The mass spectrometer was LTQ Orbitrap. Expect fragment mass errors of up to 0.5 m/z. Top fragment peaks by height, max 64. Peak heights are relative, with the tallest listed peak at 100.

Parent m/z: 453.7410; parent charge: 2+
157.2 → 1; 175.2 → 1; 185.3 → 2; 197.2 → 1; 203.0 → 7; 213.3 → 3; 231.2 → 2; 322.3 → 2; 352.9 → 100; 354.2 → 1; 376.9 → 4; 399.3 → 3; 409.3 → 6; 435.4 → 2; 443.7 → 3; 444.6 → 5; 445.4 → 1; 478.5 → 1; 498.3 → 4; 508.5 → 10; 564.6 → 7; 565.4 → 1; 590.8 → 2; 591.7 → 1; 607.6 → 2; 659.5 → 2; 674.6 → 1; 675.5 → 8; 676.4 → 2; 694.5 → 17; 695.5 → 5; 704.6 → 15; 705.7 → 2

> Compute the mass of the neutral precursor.
Neutral mass = 2 × (m/z − 1.00728) = 905.467 Da.

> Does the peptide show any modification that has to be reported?
No, there is none to report.

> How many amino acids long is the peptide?
Number of residues: 8.

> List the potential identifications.
1. SDPVVSFR [0.90]
2. LVSVAM(ox)DR [0.05]
More than one sequence is compatible with the scan.

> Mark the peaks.
y(3)	409.3
y(4)	508.5
y(5)	607.6
y(6)	704.6
y(6)(2+)	352.9
b(2)	203.0
b(4)	399.3
b(5)	498.3
b(2)-H2O	185.3
y(6) 13C	705.7

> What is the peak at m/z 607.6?
The peak at m/z 607.6 comes from y(5), that is, the last 5 residues (VVSFR), charge 1+.